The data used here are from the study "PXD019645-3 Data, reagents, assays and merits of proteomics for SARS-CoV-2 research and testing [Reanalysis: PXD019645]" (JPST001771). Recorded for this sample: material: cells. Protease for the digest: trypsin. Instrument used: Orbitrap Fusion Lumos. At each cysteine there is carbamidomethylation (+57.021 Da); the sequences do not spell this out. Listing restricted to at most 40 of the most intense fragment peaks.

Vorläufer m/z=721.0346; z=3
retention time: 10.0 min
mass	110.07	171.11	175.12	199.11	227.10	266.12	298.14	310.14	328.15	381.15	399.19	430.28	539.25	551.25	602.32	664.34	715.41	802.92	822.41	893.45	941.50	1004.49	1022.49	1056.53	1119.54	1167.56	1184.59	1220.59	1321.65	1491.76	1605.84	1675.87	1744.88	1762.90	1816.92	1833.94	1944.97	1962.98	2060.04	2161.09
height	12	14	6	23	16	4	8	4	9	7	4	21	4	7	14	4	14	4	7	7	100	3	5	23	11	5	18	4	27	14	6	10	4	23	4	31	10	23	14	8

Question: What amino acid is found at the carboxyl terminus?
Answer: Arginine (R).

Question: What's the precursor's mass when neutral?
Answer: Neutral mass = 3 × (m/z − 1.00728) = 2160.082 Da.

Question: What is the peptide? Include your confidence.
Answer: TPEASAIGLHQDPELGDAALR
Reliability: 99%

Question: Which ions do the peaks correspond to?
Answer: 941.50 is y9, 1833.94 is y18, 1321.65 is y12, 1762.90 is y17, 199.11 is b2, 1056.53 is y10, 1962.98 is y19, 430.28 is y4, 1184.59 is y11, 227.10 is int PE, 2060.04 is y20, 602.32 is y6, 171.11 is a2, 715.41 is y7, 1491.76 is y14, 110.07 is imm H, 1675.87 is y16, 1944.97 is y19-H2O, 328.15 is b3, 298.14 is int PEA, 2161.09 is p, 381.15 is int HQD, 175.12 is y1, 1167.56 is y11-NH3, 310.14 is b3-H2O, 399.19 is b4, 1816.92 is y18-NH3, 1220.59 is b12, 802.92 is y15 2+, 539.25 is b6-H2O, 266.12 is int HQ

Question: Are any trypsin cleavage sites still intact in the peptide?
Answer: None were missed.